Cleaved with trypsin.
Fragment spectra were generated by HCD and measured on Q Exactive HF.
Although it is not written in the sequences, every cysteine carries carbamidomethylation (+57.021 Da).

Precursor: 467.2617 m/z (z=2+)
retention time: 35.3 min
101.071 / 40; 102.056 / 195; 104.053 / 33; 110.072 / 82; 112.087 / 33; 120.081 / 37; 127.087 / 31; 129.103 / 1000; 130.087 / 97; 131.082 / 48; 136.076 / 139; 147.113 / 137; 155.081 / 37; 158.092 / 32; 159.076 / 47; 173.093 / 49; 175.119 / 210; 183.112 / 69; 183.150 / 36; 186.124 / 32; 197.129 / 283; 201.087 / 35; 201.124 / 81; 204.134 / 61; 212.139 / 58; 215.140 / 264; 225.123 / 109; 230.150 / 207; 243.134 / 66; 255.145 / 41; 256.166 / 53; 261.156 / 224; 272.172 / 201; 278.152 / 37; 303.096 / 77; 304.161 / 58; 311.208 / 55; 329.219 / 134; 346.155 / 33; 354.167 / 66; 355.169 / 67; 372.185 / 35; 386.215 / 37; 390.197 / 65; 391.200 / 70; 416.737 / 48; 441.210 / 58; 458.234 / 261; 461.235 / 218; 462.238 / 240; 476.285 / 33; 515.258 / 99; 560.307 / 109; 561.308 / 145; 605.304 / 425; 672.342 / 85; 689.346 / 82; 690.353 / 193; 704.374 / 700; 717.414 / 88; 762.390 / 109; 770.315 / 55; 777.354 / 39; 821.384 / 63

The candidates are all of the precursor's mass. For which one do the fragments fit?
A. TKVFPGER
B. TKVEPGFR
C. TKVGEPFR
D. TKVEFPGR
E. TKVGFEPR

TKVFPGER (A). Match counts for b and y ions: 9 for A, 6 for B, 6 for C, 6 for D and 7 for E.

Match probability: 99%
Interpreted peaks: 102.056 = immonium E, 112.087 = immonium R-NH3, 120.081 = immonium F, 158.092 = y1-NH3, 175.119 = y1, 212.139 = b2-H2O, 230.150 = b2, 304.161 = y2, 311.208 = b3-H2O, 329.219 = b3, 416.737 = y7++, 441.210 = y4-NH3, 458.234 = y4, 476.285 = b4, 605.304 = y5, 704.374 = y6
Likely also present: ELEVAEGGK (2+), giving 147.113 = y1, 204.134 = y2, 243.134 = b2, 261.156 = y3, 390.197 = y4, 461.235 = y5, 560.307 = y6, 689.346 = y7